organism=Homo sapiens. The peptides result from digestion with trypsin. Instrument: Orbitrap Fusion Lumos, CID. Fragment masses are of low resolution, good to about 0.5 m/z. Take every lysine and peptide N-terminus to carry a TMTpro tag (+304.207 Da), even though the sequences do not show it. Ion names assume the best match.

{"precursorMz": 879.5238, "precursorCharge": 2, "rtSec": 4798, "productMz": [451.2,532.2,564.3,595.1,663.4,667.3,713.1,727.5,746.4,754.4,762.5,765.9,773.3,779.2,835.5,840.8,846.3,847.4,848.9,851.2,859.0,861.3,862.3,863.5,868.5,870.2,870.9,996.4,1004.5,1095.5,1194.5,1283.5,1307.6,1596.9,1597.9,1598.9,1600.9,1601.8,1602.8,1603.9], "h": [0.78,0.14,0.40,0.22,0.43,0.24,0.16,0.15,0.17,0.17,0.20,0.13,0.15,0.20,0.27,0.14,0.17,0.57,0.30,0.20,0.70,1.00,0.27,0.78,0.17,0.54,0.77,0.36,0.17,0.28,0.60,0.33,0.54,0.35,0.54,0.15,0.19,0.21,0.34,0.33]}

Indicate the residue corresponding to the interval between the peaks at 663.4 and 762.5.
Here the gap is 99.1, a match for valine (V) with its residue mass of 99.1.

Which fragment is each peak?
451.2 = y1 +K | 564.3 = y2 +L | 663.4 = y3 +V | 762.5 = y4 +V | 1004.5 = y6 +NQ | 754.4 = b4 | 868.5 = b5 +N | 996.4 = b6 +Q | 1095.5 = b7 +V | 1194.5 = b8 +V | 1307.6 = b9 +L | 870.9 = precursor-H2O²⁺

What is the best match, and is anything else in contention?
NSTFNQVVLK
Estimated confidence: 99%